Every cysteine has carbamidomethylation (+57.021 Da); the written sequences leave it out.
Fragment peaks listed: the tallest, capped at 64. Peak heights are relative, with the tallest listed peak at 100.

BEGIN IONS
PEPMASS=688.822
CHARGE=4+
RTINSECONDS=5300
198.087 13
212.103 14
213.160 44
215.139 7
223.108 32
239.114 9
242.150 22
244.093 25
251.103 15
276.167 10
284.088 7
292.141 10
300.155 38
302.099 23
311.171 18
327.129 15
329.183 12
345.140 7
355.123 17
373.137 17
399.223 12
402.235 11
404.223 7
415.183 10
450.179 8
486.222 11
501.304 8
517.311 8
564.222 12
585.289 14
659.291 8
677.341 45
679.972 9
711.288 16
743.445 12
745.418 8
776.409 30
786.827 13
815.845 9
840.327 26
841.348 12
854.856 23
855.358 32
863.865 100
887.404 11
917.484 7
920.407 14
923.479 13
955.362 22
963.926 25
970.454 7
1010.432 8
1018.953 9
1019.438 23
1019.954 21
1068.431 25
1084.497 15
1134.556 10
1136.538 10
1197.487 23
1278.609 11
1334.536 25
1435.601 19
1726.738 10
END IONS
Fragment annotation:
  213.160 internal IV
  239.114 internal HT
  242.150 internal IQ
  244.093 b3
  284.088 internal N[Deamidated]GE-H2O
  292.141 internal PGH
  300.155 internal GEI
  302.099 internal N[Deamidated]GE
  311.171 internal IQS-H2O
  329.183 internal IQS
  345.140 a4
  355.123 b4-H2O
  373.137 b4
  399.223 internal GEIV
  415.183 internal N[Deamidated]GEI
  450.179 y3
  486.222 b5
  564.222 y4
  585.289 b6
  659.291 internal PGHTHE
  711.288 y5
  786.827 y12 2+
  840.327 y6
  854.856 y14-H2O 2+
  855.358 y14-NH3 2+
  863.865 y14 2+
  920.407 y15 2+
  955.362 y7
  963.926 y16 2+
  1018.953 y17-H2O 2+
  1019.438 y17-NH3 2+
  1068.431 y8
  1084.497 y18 2+
  1197.487 y9
  1334.536 y10
  1435.601 y11
  1726.738 y14
Candidate peptides:
#1 AN[Deamidated]GEIVIQSLPGHTHELDEFNCDR 95%
Mods: deamidation on N2
Elemental formula: C116H178N34O42S
Monoisotopic mass: 2751.2559 Da
Share of listed intensity explained: 67%
From protein: ATP phosphoribosyltransferase regulatory subunit (hisZ, Q1LLK0)
Taxon: Cupriavidus metallidurans

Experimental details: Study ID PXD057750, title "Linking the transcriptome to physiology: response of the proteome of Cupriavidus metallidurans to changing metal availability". The sample analysed here came from Cupriavidus metallidurans CH34. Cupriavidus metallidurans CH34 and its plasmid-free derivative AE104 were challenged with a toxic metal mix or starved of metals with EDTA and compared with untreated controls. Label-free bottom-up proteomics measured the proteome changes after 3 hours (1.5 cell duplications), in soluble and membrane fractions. The sample: medium: Tris-buffered mineral salt medium with sodium gluconate. enzyme=trypsin. Measured on Orbitrap Exploris 480 (HCD).